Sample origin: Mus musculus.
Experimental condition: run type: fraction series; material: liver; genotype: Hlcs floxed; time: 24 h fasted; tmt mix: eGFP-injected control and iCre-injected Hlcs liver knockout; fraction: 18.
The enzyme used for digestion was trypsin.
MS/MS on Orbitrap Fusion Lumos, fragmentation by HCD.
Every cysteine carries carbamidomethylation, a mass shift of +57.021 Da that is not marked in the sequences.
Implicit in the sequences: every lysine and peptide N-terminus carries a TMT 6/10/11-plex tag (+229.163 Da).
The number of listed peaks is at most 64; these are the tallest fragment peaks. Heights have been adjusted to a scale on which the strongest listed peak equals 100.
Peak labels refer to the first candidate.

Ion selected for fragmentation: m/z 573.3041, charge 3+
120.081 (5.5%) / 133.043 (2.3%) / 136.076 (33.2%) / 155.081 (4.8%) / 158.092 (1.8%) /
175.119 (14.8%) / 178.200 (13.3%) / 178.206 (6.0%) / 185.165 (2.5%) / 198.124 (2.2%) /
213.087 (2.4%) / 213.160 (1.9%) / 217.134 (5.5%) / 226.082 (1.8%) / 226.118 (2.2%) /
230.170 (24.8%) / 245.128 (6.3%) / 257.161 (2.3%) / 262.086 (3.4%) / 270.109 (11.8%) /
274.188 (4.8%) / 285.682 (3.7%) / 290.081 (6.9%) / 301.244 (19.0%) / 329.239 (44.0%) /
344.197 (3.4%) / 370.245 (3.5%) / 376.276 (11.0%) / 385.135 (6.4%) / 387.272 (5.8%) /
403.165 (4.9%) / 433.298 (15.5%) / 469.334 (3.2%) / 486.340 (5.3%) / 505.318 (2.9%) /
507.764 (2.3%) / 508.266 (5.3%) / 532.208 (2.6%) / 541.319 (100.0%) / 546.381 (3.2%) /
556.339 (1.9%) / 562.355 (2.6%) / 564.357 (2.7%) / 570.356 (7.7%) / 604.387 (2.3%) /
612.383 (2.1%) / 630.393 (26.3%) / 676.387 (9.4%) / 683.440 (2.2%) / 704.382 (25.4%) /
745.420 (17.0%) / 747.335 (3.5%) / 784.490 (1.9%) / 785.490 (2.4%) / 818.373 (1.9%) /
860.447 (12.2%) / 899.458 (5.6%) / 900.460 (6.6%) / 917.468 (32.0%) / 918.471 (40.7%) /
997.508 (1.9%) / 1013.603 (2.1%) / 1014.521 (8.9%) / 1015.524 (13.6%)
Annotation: immonium Y = 136.076 | internal-PG = 155.081 | y1-NH3 = 158.092 | y1 = 175.119 | internal-VL-CO = 185.165 | internal-PD = 213.087 | internal-VL = 213.160 | tag ion = 230.170 | y2-NH3 = 257.161 | internal-PGD = 270.109 | y2 = 274.188 | a1 = 301.244 | b1 = 329.239 | y3-NH3 = 370.245 | internal-PGDD = 385.135 | y3 = 387.272 | y4 = 486.340 | y10²⁺ = 507.764 | b3 = 541.319 | y6-H2O = 612.383 | y6 = 630.393 | a4 = 676.387 | b4 = 704.382 | y7 = 745.420 | y8 = 860.447 | y9-H2O = 899.458 | y9 = 917.468 | y10 = 1014.521
Putative peptide: VPDYPGDDGSVLVR (99%)
Mods: only the fixed ones; Molecular formula: C73[13C]4H121N18[15N]O25; Calculated monoisotopic mass: 1716.8886 Da; Mass error: +1.1 ppm; Protein: Prostaglandin G/H synthase 1 (Ptgs1, P22437); Residues: 584-597; Measured neutral mass: 1716.890 Da; Order taken from the database: P2-D3, G9-S10